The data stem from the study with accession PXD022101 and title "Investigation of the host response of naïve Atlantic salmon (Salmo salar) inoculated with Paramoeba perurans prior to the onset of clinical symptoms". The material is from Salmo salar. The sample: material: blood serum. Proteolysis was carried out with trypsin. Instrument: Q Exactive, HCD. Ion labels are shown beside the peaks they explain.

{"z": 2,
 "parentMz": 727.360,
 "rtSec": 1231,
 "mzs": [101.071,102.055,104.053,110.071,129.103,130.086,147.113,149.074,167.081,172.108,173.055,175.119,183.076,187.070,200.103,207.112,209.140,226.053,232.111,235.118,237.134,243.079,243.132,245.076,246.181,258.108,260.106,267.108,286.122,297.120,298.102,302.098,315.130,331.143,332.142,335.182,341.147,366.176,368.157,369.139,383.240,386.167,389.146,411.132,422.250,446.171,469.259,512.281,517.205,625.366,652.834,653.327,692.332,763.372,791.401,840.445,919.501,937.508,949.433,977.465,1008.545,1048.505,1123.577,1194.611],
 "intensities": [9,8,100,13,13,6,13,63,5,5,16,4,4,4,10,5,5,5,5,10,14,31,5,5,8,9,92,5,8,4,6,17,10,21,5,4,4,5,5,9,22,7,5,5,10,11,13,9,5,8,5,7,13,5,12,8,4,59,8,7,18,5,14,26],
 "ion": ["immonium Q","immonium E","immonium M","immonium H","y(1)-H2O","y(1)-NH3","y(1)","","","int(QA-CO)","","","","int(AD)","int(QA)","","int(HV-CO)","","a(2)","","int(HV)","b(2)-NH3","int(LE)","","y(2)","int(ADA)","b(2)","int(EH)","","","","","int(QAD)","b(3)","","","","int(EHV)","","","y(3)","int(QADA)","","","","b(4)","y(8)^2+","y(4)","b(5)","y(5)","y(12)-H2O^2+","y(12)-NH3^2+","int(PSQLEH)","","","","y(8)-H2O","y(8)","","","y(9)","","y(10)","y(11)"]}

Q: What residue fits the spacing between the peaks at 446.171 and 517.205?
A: The spacing comes out at 71.034. That corresponds to alanine (A), residue mass 71.037.

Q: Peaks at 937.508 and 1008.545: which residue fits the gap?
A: Gap 71.037: alanine (A), residue mass 71.037.

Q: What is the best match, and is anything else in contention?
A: MQADAPSQLEHVK, probability 99%